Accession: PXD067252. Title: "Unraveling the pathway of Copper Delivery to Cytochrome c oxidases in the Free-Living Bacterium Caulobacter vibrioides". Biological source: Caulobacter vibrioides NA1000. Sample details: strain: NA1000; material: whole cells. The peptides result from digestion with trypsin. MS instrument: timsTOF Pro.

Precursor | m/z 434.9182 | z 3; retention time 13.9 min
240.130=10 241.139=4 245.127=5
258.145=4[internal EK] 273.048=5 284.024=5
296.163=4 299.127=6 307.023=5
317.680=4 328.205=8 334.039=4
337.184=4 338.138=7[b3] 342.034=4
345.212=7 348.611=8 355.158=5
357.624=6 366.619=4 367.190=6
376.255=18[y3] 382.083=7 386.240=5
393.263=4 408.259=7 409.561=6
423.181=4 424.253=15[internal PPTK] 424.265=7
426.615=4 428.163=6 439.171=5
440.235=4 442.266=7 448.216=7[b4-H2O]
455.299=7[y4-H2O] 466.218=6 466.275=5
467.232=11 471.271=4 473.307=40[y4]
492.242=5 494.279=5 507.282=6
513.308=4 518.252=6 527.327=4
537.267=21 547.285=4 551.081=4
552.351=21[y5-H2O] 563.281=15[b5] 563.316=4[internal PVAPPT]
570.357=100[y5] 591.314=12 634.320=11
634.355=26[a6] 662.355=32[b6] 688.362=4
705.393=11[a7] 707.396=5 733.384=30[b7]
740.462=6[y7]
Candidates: {"(pyro)-EPEKPVAPPTKK": 0.70, "another sequence or form": 0.30}